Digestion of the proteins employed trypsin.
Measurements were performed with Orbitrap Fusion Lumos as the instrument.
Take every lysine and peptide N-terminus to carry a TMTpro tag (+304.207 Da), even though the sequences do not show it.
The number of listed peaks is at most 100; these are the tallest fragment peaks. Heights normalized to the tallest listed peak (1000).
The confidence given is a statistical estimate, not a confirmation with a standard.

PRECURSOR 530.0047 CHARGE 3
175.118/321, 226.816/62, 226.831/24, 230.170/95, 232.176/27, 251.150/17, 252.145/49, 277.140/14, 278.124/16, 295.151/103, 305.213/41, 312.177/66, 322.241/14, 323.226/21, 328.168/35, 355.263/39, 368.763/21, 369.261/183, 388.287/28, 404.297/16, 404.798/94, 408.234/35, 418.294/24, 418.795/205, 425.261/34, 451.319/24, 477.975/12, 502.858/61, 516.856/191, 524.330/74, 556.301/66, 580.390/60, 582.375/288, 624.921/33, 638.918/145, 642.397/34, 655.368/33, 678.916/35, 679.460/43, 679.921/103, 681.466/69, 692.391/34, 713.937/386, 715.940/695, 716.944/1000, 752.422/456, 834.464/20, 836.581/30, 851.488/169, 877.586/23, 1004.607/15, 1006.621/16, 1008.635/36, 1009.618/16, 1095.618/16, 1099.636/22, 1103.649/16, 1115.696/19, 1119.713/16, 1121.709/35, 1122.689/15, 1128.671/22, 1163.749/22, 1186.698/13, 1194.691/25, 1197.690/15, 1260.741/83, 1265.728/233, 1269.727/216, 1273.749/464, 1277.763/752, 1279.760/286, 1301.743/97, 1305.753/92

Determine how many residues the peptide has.
It has 8 residues.

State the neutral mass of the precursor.
(m/z − 1.00728) × 3 = 1586.992 Da.

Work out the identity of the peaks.
752.42 is y6; 175.12 is y1; 582.38 is b5++; 418.80 is b2++; 516.86 is b4++; 369.26 is b1++; 851.49 is y7; 638.92 is b6++; 295.15 is y2-NH3; 524.33 is precursor-NH3+++; 556.30 is y4; 312.18 is y2; 305.21 is cleaved tag; 408.23 is y3-NH3; 328.17 is int PVM; 425.26 is y3; 655.37 is y5; 836.58 is b2; 1163.75 is b5; 834.46 is y7-NH3

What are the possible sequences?
  KVPVMIHR, probability 0.99

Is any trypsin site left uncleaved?
Cleavage did not occur after K1; the total is 1.

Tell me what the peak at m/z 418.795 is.
The peak at m/z 418.795 is the ion b2++, which here means the first 2 residues (KV), charge 2+.

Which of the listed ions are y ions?
y1, y2, y3, y4, y5, y6 and y7.

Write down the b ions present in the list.
b1, b2, b4, b5 and b6.